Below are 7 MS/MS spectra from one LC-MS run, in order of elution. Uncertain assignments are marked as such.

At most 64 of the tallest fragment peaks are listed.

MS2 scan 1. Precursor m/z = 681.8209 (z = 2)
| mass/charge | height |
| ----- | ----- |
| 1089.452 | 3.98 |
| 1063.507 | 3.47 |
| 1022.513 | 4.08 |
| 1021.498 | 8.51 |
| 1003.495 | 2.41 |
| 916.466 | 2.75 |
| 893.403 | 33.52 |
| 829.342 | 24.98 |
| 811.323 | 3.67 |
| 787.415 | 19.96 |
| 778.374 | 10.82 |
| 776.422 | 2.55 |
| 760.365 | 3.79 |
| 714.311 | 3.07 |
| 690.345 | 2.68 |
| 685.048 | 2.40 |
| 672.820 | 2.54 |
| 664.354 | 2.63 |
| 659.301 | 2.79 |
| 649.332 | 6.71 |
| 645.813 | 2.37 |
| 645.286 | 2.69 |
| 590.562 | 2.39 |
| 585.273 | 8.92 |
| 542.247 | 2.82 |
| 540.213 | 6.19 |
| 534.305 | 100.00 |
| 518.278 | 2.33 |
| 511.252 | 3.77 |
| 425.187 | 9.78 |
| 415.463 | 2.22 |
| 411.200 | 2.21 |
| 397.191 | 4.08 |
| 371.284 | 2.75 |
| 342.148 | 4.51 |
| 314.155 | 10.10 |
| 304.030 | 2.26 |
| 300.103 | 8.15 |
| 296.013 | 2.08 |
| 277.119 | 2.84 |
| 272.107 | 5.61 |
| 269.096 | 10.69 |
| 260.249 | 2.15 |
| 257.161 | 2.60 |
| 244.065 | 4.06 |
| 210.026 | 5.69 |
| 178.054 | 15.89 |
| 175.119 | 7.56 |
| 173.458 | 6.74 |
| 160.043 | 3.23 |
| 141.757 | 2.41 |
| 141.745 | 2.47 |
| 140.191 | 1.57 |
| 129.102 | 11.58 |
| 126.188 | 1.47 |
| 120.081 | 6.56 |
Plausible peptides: unassigned

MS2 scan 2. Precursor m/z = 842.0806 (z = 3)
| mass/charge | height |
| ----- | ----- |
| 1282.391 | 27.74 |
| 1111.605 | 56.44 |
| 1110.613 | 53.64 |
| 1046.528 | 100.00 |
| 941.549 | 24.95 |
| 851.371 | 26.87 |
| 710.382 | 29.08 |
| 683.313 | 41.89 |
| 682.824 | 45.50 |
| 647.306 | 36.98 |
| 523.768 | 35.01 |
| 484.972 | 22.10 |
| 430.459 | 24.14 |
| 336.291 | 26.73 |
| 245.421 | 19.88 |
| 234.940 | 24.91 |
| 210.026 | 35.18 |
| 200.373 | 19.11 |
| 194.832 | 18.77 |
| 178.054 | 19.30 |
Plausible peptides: none found

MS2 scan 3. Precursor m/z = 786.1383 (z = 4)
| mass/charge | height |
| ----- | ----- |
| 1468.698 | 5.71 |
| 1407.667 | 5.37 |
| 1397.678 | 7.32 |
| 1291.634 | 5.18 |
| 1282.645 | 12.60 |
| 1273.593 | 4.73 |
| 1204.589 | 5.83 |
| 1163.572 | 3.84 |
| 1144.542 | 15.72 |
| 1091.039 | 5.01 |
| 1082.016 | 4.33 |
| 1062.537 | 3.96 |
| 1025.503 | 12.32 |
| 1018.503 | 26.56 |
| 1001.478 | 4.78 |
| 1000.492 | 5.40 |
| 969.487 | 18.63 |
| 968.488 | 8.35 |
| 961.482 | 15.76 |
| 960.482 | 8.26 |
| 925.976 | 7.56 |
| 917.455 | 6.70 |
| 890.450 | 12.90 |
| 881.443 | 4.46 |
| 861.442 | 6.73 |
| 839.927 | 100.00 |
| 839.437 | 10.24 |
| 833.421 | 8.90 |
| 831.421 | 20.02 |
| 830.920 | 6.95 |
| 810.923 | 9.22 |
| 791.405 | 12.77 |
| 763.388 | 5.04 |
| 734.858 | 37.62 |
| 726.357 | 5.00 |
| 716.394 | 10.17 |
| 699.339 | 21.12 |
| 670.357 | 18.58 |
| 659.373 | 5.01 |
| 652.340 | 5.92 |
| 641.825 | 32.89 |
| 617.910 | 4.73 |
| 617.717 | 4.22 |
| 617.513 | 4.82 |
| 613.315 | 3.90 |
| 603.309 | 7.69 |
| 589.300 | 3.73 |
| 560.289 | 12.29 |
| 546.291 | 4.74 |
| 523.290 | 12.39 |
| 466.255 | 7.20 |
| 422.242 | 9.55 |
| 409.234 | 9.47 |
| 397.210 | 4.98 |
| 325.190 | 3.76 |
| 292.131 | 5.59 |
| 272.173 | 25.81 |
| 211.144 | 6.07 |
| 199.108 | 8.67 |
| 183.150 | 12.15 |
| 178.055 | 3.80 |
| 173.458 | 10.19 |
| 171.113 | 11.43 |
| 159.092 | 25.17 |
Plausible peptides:
  AVSRVGSHPEGGASWLSTAANFLSRSFYW with an M+1 precursor [80%]
Identified fragments:
159.092 → immonium W
171.113 → b(2)
560.289 → b(17)³⁺
603.309 → b(13)²⁺
830.920 → b(17)-H2O²⁺
831.421 → b(17)-NH3²⁺
839.927 → b(17)²⁺
881.443 → b(18)-H2O²⁺
890.450 → b(18)²⁺
917.455 → b(19)-NH3²⁺
925.976 → b(19)²⁺
961.482 → b(20)²⁺
968.488 → y(16)²⁺
1018.503 → b(21)²⁺
1273.593 → y(10)-NH3
1468.698 → b(28)²⁺

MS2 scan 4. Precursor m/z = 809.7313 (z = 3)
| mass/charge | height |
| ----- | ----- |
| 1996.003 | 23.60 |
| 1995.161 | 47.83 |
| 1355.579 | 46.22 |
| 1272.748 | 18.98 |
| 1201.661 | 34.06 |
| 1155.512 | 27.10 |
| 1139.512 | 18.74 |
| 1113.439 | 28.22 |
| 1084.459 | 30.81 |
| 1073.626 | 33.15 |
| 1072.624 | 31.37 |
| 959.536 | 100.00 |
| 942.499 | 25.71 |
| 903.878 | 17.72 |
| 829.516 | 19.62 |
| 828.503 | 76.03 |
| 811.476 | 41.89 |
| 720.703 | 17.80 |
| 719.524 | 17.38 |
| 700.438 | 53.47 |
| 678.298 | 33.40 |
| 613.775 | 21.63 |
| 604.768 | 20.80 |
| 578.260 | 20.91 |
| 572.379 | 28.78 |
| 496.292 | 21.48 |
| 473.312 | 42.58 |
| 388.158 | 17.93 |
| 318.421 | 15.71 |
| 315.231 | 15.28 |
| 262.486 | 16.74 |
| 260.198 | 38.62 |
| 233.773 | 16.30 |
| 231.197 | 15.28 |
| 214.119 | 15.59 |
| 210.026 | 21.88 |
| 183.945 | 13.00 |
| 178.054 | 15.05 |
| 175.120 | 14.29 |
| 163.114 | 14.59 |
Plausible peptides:
  KNPGVGN(+0.98)GDDEAAELMQQVNVLK [85%]
Elemental formula: C101H167N29O38S; Precursor error: -1.1 ppm; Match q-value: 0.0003; Order not shown by the fragments: K1-V5, G6-E11, N20-V21, L22-K23
Identified fragments:
214.119 → int(VN)
260.198 → y(2)
473.312 → y(4)
496.292 → b(5)
572.379 → y(5)
578.260 → b(12)²⁺
604.768 → b(13)-H2O²⁺
613.775 → b(13)²⁺
678.298 → b(14)²⁺
700.438 → y(6)
811.476 → y(7)-NH3
828.503 → y(7)
942.499 → y(8)-NH3
959.536 → y(8)
1072.624 → y(9)
1073.626 → y(9) 13C
1084.459 → b(11)
1155.512 → b(12)
1201.661 → y(10)
1355.579 → b(14)

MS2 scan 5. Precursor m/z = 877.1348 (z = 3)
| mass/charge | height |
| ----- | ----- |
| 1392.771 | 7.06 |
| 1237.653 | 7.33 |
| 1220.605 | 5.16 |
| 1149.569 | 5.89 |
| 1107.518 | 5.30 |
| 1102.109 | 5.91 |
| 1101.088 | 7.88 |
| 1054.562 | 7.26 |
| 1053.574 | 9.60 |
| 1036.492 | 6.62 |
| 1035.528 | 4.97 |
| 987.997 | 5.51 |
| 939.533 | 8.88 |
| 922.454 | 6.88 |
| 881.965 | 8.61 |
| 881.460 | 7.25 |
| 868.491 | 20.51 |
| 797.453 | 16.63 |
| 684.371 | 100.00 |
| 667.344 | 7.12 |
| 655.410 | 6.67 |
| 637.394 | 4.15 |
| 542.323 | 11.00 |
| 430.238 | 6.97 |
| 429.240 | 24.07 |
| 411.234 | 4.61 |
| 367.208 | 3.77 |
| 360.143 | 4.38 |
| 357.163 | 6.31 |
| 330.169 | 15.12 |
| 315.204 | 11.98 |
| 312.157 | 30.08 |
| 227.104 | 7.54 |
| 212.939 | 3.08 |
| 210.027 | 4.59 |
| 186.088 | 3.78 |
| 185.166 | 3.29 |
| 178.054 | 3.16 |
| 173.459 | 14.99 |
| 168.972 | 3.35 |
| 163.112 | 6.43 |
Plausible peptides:
  DTIVLLC(+57.02)K(+68.03)PEPELNAAIPSANPAK [85%]
Elemental formula: C117H193N29O37S; Precursor error: -0.3 ppm; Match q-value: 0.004; Order not shown by the fragments: D1-I3, C7-E10, P11-L13, P18-A20, P22-K24
Identified fragments:
186.088 → int(NA)
227.104 → int(PE)
312.157 → b(3)-H2O
315.204 → y(3)
330.169 → b(3)
357.163 → int(C(+57.02)K(+68.03))
411.234 → b(4)-H2O
429.240 → b(4)
542.323 → b(5)
637.394 → b(6)-H2O
655.410 → b(6)
667.344 → y(7)-NH3
684.371 → y(7)
797.453 → y(8)
868.491 → y(9)
881.460 → b(15)²⁺
881.965 → b(15)²⁺ 13C
939.533 → y(10)
987.997 → y(18)²⁺
1035.528 → y(19)-H2O²⁺
1053.574 → y(11)
1101.088 → b(20)²⁺
1220.605 → b(10)-NH3
1237.653 → b(10)
1392.771 → y(14)

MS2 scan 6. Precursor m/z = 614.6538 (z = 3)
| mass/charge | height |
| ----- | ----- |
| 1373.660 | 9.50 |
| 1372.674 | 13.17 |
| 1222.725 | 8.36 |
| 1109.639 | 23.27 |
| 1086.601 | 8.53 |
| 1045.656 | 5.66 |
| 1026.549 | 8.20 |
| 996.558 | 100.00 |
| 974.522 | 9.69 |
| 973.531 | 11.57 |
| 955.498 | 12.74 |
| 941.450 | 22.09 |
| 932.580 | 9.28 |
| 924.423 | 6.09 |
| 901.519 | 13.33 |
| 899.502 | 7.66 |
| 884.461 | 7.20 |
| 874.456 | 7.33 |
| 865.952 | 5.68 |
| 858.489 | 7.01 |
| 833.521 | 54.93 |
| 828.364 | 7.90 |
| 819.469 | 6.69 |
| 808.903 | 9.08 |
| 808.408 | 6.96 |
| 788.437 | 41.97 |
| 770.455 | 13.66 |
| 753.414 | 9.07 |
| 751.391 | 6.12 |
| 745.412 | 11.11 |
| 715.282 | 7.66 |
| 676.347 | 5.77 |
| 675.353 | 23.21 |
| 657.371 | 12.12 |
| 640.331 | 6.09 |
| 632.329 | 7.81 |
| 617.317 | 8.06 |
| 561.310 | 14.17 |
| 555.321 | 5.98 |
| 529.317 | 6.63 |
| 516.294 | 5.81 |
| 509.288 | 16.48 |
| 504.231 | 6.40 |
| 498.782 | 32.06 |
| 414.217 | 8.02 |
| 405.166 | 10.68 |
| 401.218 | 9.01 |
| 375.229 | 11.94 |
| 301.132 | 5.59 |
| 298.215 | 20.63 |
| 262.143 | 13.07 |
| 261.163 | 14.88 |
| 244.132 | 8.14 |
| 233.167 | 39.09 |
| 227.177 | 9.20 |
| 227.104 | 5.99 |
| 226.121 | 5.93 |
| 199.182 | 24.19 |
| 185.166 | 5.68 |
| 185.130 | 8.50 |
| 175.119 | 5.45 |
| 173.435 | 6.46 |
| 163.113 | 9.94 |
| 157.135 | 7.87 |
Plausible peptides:
  ILDK(+68.03)C(+57.02)NEIINWLDK [70%]
Identified fragments:
199.182 → a(2)
227.177 → b(2)
244.132 → y(2)-H2O
262.143 → y(2)
375.229 → y(3)
414.217 → int(INW)
561.310 → y(4)
632.329 → b(10)-H2O²⁺
675.353 → y(5)
788.437 → y(6)
808.408 → y(12)²⁺
808.903 → y(12)²⁺ 13C
901.519 → y(7)
924.423 → b(7)-NH3
941.450 → b(7)

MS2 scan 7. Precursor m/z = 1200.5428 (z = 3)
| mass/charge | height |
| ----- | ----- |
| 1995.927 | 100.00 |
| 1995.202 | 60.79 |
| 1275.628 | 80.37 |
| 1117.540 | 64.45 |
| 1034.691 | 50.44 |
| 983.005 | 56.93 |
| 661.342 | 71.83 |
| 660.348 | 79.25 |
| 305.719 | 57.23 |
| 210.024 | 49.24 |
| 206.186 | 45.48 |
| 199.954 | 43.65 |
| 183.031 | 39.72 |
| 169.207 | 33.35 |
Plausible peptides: unidentified

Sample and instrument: Sample: Homo sapiens. The study asks how the ER chaperone calreticulin (CRT), compared with calnexin (CNX), affects the folding, interactions and secretory trafficking of the polymer-forming alpha1-antitrypsin Z mutant (ATZ). eYFP-ATZ was transfected into Huh7.5 hepatoma cells that were CRT knockout, CNX knockout or matched control-vector wild type, and its interactome was isolated with GFP-Trap beads and analysed by label-free MS. There were three independent experiments for each knockout with its own wild type. Sample conditions: strain: Huh7.5; material: hepatoma cells; treatment: transfected with eYFP-ATZ; extract: GFP-Trap pull-down of eYFP-ATZ. Protein digestion was performed with trypsin. Method used for fragmentation: HCD.